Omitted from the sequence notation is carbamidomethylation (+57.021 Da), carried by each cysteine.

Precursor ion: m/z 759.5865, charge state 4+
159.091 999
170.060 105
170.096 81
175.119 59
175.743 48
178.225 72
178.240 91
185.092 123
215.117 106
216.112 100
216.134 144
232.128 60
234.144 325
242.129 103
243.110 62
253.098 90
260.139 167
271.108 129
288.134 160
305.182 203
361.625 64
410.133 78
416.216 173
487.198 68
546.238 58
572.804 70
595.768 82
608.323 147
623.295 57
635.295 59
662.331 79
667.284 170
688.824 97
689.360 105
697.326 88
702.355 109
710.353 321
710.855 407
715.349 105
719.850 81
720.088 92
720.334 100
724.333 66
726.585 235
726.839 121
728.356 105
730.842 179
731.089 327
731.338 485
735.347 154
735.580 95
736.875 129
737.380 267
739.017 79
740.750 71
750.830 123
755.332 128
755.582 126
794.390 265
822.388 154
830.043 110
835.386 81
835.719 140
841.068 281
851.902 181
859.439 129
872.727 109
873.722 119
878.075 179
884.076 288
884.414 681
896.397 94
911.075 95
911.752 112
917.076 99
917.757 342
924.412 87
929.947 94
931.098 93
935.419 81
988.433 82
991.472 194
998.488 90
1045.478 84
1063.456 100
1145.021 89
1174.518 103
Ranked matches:
1. WTEGGGHS[+79.9663]REGVDDQESLRPSNQQASK, probability 0.90
PTMs: phosphorylation on S8 | Molecular formula: C120H188N41O50P | Intensity explained: 27% | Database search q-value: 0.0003 | From protein: Secretogranin-1 (Chgb, P16014) | Species: Mus musculus | Precursor neutral mass: 3034.317 Da | Residues the ladder does not order: W1-T2, G4-S8, R9-E10, G11-V12, Q15-E16, S17-Q24, S26-K27
Peak labels:
| m/z | ion |
|---|---|
| 234.14 | y2 |
| 305.18 | y3 |
| 608.32 | y11++ |
| 736.88 | y13++ |
| 794.39 | y14++ |
| 851.90 | y15++ |
| 929.95 | y17++ |
| 715.35 | y19+++ |
| 873.72 | y24+++ |
| 288.13 | b2 |
| 216.13 | y2-H2O |
| 416.22 | y4-NH3 |
| 728.36 | y13-NH3++ |
| 260.14 | a2 |
| 755.33 | precursor-NH3++++ |
| 159.09 | imm W |
| 755.58 | precursor-NH3++++ iso1 |

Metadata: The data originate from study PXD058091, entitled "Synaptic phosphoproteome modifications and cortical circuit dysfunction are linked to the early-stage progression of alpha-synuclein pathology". The biological material was derived from Mus musculus. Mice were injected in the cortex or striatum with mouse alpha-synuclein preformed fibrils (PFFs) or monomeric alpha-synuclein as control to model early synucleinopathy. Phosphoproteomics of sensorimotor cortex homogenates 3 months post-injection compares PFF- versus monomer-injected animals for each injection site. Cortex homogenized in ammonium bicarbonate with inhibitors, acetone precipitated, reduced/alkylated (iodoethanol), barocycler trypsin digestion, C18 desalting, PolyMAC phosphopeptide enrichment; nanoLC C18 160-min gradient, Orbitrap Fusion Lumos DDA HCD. Conditions of this sample: strain: C57; material: sensorimotor cortex homogenate; treatment: alpha-synuclein preformed fibrils; time: 3 months post-injection; extract: phosphopeptide enrichment (PolyMAC). Cleaved with trypsin. Mass spectrometer Orbitrap Fusion Lumos, fragmentation HCD.